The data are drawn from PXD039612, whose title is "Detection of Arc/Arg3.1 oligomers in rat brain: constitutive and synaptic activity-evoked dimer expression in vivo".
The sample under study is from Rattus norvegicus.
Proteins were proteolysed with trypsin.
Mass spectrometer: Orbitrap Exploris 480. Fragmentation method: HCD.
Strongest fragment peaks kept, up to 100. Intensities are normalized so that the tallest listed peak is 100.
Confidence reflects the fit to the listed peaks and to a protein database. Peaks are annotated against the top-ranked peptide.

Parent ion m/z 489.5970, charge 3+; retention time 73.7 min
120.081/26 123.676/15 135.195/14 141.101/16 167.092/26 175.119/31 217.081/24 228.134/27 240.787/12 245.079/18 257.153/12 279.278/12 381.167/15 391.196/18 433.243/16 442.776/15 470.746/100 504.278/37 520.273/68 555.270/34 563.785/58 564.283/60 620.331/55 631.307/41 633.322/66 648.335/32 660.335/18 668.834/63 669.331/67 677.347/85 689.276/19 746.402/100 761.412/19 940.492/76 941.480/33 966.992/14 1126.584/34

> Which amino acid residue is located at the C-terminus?
R, that is, arginine.

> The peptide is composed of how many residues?
Peptide length = 11 residues.

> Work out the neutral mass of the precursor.
1465.769 Da, from (m/z − 1.00728) × 3.

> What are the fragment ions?
| m/z | ion |
|---|---|
| 175.119 | y1 |
| 391.196 | y3 |
| 504.278 | y4 |
| 633.322 | y5 |
| 746.402 | y6 |
| 940.492 | y7 |
| 470.746 | y7^2+ |
| 1126.584 | y8 |
| 563.785 | y8^2+ |
| 620.331 | y9^2+ |
| 677.347 | y10^2+ |
| 228.134 | b2 |
| 555.270 | y8-17^2+ |
| 668.834 | y10-17^2+ |
| 217.081 | int TD |
| 381.167 | int WH[+57.0215] |
| 564.283 | y8^2+ M+1 |
| 669.331 | y10-17^2+ M+1 |

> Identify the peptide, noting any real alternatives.
INLWH[+57.0215]LEITDR (90%)

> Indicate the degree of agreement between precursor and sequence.
Error in ppm: +1.0 (calculated m/z 489.5965).

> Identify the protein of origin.
Serine/threonine-protein phosphatase 2A 55 kDa regulatory subunit B alpha isoform (Ppp2r2a, P36876), residues 200 to 210 (shared; other genes: 1).

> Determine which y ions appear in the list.
y1, y3, y4, y5, y6, y7, y8, y9 and y10.

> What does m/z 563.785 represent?
Peak m/z 563.785 -> y8^2+: the last 8 residues (WHLEITDR), charge 2+.